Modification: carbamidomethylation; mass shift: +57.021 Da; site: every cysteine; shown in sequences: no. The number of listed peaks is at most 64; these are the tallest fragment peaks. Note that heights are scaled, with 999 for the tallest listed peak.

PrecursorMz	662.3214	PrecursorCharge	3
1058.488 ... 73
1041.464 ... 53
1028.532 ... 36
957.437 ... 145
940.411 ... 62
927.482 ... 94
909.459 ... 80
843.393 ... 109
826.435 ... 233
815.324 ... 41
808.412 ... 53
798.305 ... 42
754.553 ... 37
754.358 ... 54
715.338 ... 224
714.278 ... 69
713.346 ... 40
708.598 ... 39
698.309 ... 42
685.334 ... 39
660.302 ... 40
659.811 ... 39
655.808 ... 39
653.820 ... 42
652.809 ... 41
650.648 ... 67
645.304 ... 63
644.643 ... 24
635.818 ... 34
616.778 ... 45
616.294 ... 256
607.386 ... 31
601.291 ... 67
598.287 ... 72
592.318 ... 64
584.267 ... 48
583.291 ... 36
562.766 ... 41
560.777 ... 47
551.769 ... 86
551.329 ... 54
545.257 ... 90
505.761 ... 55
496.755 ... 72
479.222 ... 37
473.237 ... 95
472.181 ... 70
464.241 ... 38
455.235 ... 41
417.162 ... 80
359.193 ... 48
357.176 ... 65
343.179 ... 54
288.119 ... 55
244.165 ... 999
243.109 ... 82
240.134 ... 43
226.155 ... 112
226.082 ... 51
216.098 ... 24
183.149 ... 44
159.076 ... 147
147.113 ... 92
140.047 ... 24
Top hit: TGEEKAPLTTNQNQNDPK - 99%
PTMs: none
Elemental formula: C81H133N25O33
Share of listed intensity explained: 75%
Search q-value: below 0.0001
Precursor neutral mass: 1983.942 Da
Order not shown by the fragments: T1-G2
Interpreted peaks: 244.165 [y2]; 616.294 [b6]; 826.435 [b8]; 715.338 [y6]; 159.076 [b2]; 957.437 [y8]; 226.155 [y2-H2O]; 843.393 [y7]; 473.237 [y4]; 927.482 [b9]; 147.113 [y1]; 545.257 [b5]; 243.109 [NQ internal]; 909.459 [b9-H2O]; 417.162 [b4]; 1058.488 [y9]; 598.287 [b6-H2O]; 472.181 [NQND internal]; 601.291 [y5]; 357.176 [b7++]; 940.411 [y8-NH3]; 505.761 [b10-H2O++]; 288.119 [b3]; 808.412 [b8-H2O]; 1041.464 [y9-NH3]; 584.267 [y5-NH3]; 359.193 [y3]; 698.309 [y6-NH3]; 455.235 [b9-H2O++]; 713.346 [b7]; 685.334 [y12++]; 464.241 [b9++]; 479.222 [y8++]; 1028.532 [b10]; 635.818 [b12++]; 216.098 [TN internal]

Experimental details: Organism(s): Nematostella vectensis. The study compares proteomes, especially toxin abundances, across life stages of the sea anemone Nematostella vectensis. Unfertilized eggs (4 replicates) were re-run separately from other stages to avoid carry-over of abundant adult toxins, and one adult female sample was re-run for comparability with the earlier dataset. Protease: trypsin. Fragmentation by HCD; spectra measured on Q Exactive.